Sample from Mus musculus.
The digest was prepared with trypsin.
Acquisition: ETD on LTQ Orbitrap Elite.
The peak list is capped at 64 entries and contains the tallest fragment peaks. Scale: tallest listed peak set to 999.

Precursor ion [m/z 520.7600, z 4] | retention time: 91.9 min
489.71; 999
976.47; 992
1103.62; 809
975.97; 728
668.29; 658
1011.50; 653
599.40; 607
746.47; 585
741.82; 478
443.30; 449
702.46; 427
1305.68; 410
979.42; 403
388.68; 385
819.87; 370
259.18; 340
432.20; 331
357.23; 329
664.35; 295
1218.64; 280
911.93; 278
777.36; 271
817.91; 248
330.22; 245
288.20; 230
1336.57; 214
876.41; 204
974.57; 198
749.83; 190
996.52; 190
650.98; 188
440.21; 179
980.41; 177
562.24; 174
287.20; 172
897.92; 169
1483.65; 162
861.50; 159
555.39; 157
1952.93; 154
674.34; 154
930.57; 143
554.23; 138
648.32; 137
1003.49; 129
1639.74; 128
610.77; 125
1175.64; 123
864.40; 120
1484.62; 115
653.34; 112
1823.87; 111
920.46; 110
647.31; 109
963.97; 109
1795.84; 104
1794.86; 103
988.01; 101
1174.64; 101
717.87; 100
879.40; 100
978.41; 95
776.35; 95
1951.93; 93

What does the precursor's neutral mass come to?
Take the m/z, subtract 1.00728, multiply what remains by 4, and you get 2079.011 Da.

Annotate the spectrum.
- y7, 879.40
- z2, 287.20
- z5, 647.31
- z6, 776.35
- z6(2+), 388.68
- z7(2+), 432.20
- z8, 978.41
- z8(2+), 489.71
- z9(2+), 554.23
- z10(2+), 610.77
- z11(2+), 668.29
- z12(2+), 741.82
- z13(2+), 819.87
- z14(2+), 876.41
- z15(2+), 911.93
- c2, 259.18
- c3, 330.22
- c4, 443.30
- c5, 599.40
- c6, 746.47
- c7, 861.50
- c8, 974.57
- c9, 1103.62
- c10, 1218.64
- c11, 1305.68
- c11(2+), 653.34
- c12(2+), 717.87
- c14(2+), 817.91
- c15(2+), 897.92
- c16(2+), 975.97
- z2+H, 288.20
- z5+H, 648.32
- z6+H, 777.36
- z7+H, 864.40
- z8+H, 979.42
- z11+H, 1336.57
- z12+H, 1483.65
- z13+H, 1639.74
- z15+H, 1823.87
- z16+H, 1951.93
- c16(2+)+i, 976.47
- z16+H+i, 1952.93

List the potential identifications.
1. IQALRFDIEDSEAEC(cam)RK, probability 0.99

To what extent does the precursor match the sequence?
The error is +2.6 ppm relative to the theoretical m/z of 520.7587.

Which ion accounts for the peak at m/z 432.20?
m/z: 432.20 | Ion: z7(2+) | Description: the last 7 residues (SEAECRK), charge 2+